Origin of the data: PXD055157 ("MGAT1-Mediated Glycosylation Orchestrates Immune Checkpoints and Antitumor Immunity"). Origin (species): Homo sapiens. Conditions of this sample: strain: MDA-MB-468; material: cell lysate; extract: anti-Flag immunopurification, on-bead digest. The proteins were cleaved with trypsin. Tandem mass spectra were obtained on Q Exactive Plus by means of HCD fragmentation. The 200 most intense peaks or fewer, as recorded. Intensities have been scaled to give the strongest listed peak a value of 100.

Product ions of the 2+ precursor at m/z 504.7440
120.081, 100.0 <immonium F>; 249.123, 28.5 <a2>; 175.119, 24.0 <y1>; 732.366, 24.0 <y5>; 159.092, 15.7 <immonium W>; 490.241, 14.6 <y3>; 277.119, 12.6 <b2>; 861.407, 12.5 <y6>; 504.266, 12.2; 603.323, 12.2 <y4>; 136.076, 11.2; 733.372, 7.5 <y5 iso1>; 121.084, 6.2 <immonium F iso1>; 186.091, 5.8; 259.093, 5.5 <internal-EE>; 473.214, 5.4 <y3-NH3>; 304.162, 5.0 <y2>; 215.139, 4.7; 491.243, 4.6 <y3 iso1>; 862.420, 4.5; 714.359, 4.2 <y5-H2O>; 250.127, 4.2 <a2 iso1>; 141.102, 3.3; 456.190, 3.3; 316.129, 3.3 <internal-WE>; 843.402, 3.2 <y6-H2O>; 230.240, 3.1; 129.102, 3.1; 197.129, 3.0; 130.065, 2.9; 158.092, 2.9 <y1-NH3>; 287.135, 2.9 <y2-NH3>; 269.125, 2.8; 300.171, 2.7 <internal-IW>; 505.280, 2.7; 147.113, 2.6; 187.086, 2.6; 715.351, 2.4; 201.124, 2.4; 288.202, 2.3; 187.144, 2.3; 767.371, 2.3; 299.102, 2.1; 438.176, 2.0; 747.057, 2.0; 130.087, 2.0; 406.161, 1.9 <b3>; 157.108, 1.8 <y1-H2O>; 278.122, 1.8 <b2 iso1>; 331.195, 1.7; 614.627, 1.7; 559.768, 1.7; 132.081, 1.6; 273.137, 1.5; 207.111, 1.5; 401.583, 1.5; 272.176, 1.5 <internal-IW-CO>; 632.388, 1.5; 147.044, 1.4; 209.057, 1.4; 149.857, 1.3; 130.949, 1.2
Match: FEEIWER (0.99)
Mods: none; Formula: C47H65N11O14; Explained intensity: 74%; Bonds covered: 6 of 6; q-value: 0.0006; Protein match: Unconventional myosin-VI (MYO6, Q9UM54); Precursor neutral mass: 1007.473 Da; Residues whose order the peaks leave open: none